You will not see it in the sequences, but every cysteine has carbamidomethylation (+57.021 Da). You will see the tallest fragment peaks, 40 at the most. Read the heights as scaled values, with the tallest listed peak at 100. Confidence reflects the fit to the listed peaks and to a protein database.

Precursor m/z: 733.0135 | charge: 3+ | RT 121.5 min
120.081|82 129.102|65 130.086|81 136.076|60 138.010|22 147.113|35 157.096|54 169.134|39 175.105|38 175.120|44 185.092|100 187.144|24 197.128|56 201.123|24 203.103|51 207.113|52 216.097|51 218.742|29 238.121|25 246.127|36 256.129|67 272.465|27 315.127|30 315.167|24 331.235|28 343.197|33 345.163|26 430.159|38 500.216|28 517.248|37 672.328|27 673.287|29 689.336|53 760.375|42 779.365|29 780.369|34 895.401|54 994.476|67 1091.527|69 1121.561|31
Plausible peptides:
#1 TTAAACLMTNAPSFANEDALK, 90%
Elemental formula: C92H149N25O33S2; Explained intensity: 53%; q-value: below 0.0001; From protein: Aspartate--tRNA ligase (aspS, B4ETP3); Location: 558-578; Species: Proteus mirabilis; Observed mass: 2196.019 Da
What each peak is: 147.113 y1; 331.235 y3; 760.375 y7; 994.476 y9; 1091.527 y10; 203.103 b2; 689.336 b7; 129.102 y1-H2O; 130.086 y1-NH3; 672.328 y6-NH3; 185.092 b2-H2O; 256.129 b3-H2O; 175.105 a2; 216.097 internal TN; 315.167 internal TAAA; 430.159 internal ANED; 120.081 imm F

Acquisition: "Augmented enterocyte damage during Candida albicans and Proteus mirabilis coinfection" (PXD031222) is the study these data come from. The study covers Candida albicans and Proteus mirabilis HI4320. Sample conditions: strain: HI4320; medium: KBM cell culture medium; treatment: none (unconditioned medium); time: 5 h. Proteins were subjected to digestion with trypsin. Mass spectrometer used: Q Exactive HF.